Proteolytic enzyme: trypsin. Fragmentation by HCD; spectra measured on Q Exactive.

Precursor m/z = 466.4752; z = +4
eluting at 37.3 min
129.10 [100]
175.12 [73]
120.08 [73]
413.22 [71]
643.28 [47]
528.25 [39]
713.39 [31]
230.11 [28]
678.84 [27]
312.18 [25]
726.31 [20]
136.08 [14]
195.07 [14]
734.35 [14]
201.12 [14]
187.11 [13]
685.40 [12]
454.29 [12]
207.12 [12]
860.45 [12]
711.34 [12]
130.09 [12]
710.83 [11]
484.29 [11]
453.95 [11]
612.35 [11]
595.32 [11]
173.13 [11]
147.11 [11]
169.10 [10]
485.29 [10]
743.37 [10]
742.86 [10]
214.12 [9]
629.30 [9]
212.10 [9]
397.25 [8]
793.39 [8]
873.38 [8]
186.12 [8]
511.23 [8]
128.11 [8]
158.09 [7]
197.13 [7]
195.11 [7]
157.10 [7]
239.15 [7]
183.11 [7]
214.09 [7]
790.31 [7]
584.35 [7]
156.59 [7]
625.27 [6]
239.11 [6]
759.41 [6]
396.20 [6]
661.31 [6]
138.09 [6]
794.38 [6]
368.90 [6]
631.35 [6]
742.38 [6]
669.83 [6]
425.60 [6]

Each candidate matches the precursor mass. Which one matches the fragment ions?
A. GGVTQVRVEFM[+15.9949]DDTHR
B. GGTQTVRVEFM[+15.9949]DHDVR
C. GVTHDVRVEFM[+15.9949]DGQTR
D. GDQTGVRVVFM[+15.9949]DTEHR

The peptide is GGVTQVRVEFM[+15.9949]DDTHR (A). A count of matched b and y ions gives 11 for A, 2 for B, 3 for C and 4 for D.

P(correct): 99%
Ion assignments:
internal GV-CO: 129.10
y1: 175.12
F immonium: 120.08
y3: 413.22
y5: 643.28
y4: 528.25
internal TQ: 230.11
y11-CH4SO++: 678.84
y2: 312.18
y6-CH4SO: 726.31
internal VT: 201.12
y3++: 207.12
y11++ isotope: 711.34
y11++: 710.83
internal VT-CO: 173.13
b3: 214.12
y10-CH4SO++: 629.30
internal TQ-H2O: 212.10
y7-CH4SO: 873.38
a3: 186.12
y1-NH3: 158.09
internal GV: 157.10
internal VT-H2O: 183.11
y6: 790.31
y2++: 156.59
y5-H2O: 625.27
internal TH: 239.11
y3-NH3: 396.20
y10++: 661.31